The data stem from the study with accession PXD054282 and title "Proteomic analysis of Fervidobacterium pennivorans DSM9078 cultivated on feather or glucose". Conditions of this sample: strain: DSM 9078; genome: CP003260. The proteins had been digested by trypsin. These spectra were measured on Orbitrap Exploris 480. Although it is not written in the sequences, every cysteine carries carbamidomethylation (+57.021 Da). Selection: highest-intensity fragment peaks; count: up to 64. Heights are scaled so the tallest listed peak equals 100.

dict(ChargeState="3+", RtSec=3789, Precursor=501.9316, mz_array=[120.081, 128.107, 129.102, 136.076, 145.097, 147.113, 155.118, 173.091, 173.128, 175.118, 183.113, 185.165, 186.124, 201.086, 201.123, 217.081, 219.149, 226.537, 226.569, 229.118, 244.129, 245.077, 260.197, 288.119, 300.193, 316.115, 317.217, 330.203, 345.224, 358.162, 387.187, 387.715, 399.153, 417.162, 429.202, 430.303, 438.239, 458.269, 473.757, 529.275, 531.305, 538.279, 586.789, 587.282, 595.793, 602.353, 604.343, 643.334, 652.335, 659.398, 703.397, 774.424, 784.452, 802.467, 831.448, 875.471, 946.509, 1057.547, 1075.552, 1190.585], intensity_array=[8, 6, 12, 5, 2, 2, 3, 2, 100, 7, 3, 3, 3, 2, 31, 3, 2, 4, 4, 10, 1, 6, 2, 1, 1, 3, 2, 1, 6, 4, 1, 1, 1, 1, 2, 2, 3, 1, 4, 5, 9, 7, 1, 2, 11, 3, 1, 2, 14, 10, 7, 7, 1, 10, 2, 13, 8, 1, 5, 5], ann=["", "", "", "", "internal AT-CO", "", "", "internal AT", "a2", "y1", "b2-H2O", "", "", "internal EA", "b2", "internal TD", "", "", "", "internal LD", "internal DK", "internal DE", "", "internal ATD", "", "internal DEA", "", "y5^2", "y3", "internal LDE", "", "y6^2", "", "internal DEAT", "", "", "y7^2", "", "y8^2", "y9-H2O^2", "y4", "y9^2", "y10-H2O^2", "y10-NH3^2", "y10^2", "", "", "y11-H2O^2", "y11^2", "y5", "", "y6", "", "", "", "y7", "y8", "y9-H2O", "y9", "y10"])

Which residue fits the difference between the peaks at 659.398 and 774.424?
A difference of 115.026 is observed; it matches aspartate (D), residue mass 115.027.

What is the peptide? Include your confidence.
TVLDEATDKWGIR, probability 0.99

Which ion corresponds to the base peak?
The ion observed at m/z 173.128 is a2. It represents the first 2 residues (TV), charge 1+, minus CO.

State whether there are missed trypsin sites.
The enzyme failed to cut after K9, giving a count of 1.

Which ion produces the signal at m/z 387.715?
The identity of the m/z 387.715 peak is y6^2: the last 6 residues (DKWGIR), charge 2+.

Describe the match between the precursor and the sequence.
The mass error is 0.0 ppm, as the calculated m/z is 501.9316.